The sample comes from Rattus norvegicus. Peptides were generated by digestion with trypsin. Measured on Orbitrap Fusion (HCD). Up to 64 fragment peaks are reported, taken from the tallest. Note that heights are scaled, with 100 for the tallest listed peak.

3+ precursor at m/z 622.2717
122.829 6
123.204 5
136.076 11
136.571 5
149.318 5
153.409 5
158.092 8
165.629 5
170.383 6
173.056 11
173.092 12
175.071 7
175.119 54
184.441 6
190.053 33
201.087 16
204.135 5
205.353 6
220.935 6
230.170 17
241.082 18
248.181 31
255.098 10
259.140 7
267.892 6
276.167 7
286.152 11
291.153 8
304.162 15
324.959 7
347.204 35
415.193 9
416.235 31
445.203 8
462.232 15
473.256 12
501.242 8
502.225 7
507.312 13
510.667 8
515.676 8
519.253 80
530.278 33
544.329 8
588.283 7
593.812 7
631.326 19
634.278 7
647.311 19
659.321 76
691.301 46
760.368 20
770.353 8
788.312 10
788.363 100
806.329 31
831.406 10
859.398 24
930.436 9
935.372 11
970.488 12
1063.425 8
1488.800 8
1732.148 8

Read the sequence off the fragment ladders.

The neutral mass is 1863.793 Da for the 3+ precursor at m/z 622.2717.

Stepping through the y ions from the C-terminus, beginning from water plus a proton (19.018):
y1 175.119: +156.101 = R
y2 276.167: +101.048 = T
y3 347.204: +71.037 = A
y4 462.232: +115.028 = D
y5 519.253: +57.021 = G
y6 634.278: +115.025 = D
y7 691.301: +57.023 = G
y8 806.329: +115.028 = D
y9 935.372: +129.043 = E
What remains between the final y ion and the whole peptide (MH+)? 929.43 = an open gap

Start at 1.007 (a proton) and follow the b series from the N-terminus:
b ion 416.235: +415.228 = maybe W, or A + D, or E + G, after taking off the terminal +229.16; order not shown
b ion 473.256: +57.021 = G
b ion 530.278: +57.022 = G
b ion 659.321: +129.043 = E
b ion 788.363: +129.042 = E
b ion 859.398: +71.035 = A
b ion 930.436: +71.038 = A

Sequence with mass gaps: [415.228 Da]GGEEAAEDGDGDATR.

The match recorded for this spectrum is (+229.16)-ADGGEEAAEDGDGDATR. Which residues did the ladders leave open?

- (+229.16)-AD: calculated 415.227, observed 415.228
Its calculated mass is 1863.792 Da, and the precursor gives 1863.793.

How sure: very high, 99%
Fragment assignments: y1-NH3 at 158.092; internal DG at 173.056; internal AT at 173.092; y1 at 175.119; internal EA at 201.087; cleaved tag at 230.170; y2-NH3 at 259.140; y2 at 276.167; y3 at 347.204; b2 at 416.235; y4-NH3 at 445.203; y4 at 462.232; b3 at 473.256; y5-H2O at 501.242; y5-NH3 at 502.225; y5 at 519.253; b4 at 530.278; a5 at 631.326; y6 at 634.278; b5 at 659.321; y7 at 691.301; a6 at 760.368; b6-H2O at 770.353; y8-H2O at 788.312; b6 at 788.363; y8 at 806.329; a7 at 831.406; b7 at 859.398; b8 at 930.436; y9 at 935.372